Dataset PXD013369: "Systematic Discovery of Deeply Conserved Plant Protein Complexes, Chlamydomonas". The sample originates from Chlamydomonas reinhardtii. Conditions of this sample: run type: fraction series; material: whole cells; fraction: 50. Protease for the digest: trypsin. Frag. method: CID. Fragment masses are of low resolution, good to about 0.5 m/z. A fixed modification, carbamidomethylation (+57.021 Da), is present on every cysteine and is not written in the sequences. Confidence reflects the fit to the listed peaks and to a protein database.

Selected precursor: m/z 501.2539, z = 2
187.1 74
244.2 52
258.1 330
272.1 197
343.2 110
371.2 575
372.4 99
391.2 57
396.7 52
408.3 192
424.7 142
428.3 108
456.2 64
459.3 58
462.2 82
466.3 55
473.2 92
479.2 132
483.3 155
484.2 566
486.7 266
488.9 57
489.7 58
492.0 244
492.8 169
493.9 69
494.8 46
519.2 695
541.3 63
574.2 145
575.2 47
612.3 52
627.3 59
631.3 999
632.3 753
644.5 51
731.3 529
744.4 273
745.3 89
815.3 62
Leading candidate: DAALGN(deam)GGLGR (confidence 0.98)
Calculated mass: 1000.4938 Da | Precursor error: -0.5 ppm | Matched intensity: 42% | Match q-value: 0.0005
Assigned peaks:
187.1 74 b2
244.2 52 unassigned
258.1 330 b3
272.1 197 unassigned
343.2 110 a4
371.2 575 b4
372.4 99 unassigned
391.2 57 unassigned
396.7 52 unassigned
408.3 192 y9^2
424.7 142 unassigned
428.3 108 b5
456.2 64 unassigned
459.3 58 y5
462.2 82 unassigned
466.3 55 unassigned
473.2 92 unassigned
479.2 132 unassigned
483.3 155 unassigned
484.2 566 unassigned
486.7 266 unassigned
488.9 57 unassigned
489.7 58 unassigned
492.0 244 precursor-H2O^2
492.8 169 unassigned
493.9 69 unassigned
494.8 46 unassigned
519.2 695 unassigned
541.3 63 unassigned
574.2 145 y6
575.2 47 y6+i
612.3 52 unassigned
627.3 59 unassigned
631.3 999 y7
632.3 753 unassigned
644.5 51 unassigned
731.3 529 unassigned
744.4 273 y8
745.3 89 y8+i
815.3 62 y9